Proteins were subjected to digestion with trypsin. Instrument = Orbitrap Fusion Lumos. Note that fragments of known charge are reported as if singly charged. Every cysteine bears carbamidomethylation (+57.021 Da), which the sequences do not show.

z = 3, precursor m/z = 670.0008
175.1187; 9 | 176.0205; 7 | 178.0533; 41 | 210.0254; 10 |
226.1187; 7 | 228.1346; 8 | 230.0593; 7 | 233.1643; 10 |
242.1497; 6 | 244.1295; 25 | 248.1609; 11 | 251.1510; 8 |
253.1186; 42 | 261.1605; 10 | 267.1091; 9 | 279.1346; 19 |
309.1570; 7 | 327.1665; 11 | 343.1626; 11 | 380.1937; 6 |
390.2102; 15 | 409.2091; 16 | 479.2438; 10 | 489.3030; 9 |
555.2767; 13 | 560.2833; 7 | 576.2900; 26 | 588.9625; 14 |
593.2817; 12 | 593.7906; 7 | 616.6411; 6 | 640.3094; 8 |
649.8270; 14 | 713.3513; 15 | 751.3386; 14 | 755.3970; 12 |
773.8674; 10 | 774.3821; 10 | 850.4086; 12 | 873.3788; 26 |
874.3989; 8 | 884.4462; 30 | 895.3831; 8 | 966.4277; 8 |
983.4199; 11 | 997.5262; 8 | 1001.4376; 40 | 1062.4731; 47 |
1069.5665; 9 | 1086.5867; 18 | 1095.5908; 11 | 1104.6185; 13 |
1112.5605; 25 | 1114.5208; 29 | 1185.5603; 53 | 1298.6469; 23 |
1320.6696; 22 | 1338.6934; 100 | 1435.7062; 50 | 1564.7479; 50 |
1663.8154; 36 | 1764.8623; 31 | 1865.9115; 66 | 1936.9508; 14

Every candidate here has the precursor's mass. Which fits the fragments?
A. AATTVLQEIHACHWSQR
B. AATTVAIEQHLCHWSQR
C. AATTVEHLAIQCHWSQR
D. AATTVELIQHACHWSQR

Answer: C
Count the b and y ions that match: 11 for A, 11 for B, 18 for C and 12 for D.

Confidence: 0.99
Ions assigned: 175.1187 = y1, 226.1187 = b3-H2O, 242.1497 = internal IQ, 244.1295 = b3, 251.1510 = internal HL, 267.1091 = internal EH, 327.1665 = b4-H2O, 380.1937 = internal EHL, 390.2102 = y3, 555.2767 = b6-H2O, 576.2900 = y4, 588.9625 = y14+++, 593.2817 = y9++, 649.8270 = y10++, 713.3513 = y5, 773.8674 = y12-H2O++, 873.3788 = y6, 983.4199 = y7-H2O, 1001.4376 = y7, 1114.5208 = y8, 1185.5603 = y9, 1298.6469 = y10, 1435.7062 = y11, 1564.7479 = y12, 1663.8154 = y13, 1764.8623 = y14, 1865.9115 = y15, 1936.9508 = y16